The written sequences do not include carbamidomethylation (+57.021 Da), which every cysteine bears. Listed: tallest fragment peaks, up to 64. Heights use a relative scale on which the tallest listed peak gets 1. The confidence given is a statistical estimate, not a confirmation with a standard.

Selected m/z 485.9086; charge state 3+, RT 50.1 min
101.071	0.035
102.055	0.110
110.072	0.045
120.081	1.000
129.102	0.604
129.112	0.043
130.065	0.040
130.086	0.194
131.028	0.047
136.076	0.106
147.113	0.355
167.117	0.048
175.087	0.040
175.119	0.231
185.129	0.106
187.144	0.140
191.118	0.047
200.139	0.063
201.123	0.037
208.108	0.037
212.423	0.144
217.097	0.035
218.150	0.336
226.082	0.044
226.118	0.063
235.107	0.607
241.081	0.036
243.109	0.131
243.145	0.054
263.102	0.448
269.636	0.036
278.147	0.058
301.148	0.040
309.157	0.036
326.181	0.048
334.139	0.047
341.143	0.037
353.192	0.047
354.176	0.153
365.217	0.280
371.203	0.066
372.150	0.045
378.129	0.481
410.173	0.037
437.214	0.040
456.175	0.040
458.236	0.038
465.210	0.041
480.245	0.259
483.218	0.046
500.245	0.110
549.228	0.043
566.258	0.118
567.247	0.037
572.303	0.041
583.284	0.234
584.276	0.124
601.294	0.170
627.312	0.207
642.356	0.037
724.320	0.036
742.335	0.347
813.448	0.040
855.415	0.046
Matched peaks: {"y(1) +K": 147.113, "y(2) +A": 218.150, "y(3) +F": 365.217, "y(4) +D": 480.245, "y(5) +F": 627.312, "y(6) +D": 742.335, "y(7) +L": 855.415, "b(2) +KN": 243.145, "b(3) +Q": 371.203, "b(4) +E": 500.245, "b(5) +T": 601.294, "b(5)^2": 301.148, "y(1)-H2O": 129.102, "y(1)-NH3": 130.086, "y(2)-H2O": 200.139, "y(2)-NH3": 201.123, "b(2)-NH3": 226.118, "b(3)-H2O": 353.192, "b(3)-NH3": 354.176, "b(4)-NH3": 483.218, "b(5)-H2O": 583.284, "internal DF-CO": 235.107, "internal NQ": 243.109, "internal DF": 263.102, "internal DFA": 334.139, "internal NQE": 372.150, "internal DFD": 378.129, "internal FDF": 410.173, "immonium Q": 101.071, "immonium E": 102.055, "immonium F": 120.081}
Ranking: {"KNQETLDFDFAK": "99%"}
PTMs: none; Precursor error: -0.1 ppm; Bonds covered: 10 of 11; Residues whose order the peaks leave open: K1-N2

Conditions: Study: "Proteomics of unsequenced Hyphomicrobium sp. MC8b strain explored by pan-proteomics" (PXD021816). The sample was taken from Hyphomicrobium sp. MC8b. Differential label-free shotgun proteomics of the unsequenced dichloromethane-degrading bacterium Hyphomicrobium sp. MC8b grown with dichloromethane or methanol as sole carbon source (five biological replicates each in the study), searched against a pan-proteome database of 13 Hyphomicrobium genomes. The aim was to identify proteins needed for dichloromethane degradation, notably the DcmA dehalogenase. Conditions of this sample: strain: MC8b; material: cells; medium: mineral minimal medium; time: exponential phase; genome: PRJEB40967. The sample was digested using trypsin. Analysis was carried out on Q Exactive HF.